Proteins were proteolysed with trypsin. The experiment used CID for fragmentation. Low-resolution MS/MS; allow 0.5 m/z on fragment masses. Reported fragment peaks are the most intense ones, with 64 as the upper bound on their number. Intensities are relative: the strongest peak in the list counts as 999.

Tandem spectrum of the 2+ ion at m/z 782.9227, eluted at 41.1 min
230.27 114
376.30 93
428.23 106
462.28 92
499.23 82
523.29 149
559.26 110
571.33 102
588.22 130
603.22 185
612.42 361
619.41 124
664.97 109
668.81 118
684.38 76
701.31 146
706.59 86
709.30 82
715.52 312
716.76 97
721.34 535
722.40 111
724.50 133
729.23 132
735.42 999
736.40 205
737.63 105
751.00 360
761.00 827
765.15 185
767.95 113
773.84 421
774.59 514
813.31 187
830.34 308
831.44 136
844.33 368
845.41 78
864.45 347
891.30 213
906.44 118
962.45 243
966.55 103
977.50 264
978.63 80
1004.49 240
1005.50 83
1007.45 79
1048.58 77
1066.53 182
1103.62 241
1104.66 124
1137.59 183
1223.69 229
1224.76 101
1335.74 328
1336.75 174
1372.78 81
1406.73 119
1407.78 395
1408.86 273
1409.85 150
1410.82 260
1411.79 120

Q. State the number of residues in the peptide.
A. A total of 12 residues.

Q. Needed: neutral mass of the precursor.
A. A neutral mass of 1563.831 Da follows from (m/z − 1.00728) × 2.

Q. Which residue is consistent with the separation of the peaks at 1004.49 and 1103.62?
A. The residue mass of valine (V) is 99.07, which matches the gap of 99.13.

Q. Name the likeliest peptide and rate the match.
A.
* (+229.16)-PTAC(+57.02)TMLVSSLR	99%

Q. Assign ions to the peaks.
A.
462.28  y(4)
906.44  y(8)
1066.53  y(9)
1137.59  y(10)
428.23  b(2)
499.23  b(3)
891.30  b(6)
1004.49  b(7)
1103.62  b(8)
1048.58  y(9)-18
1372.78  b(11)-18
773.84  p-18^2
1005.50  b(7) iso1
1104.66  b(8) iso1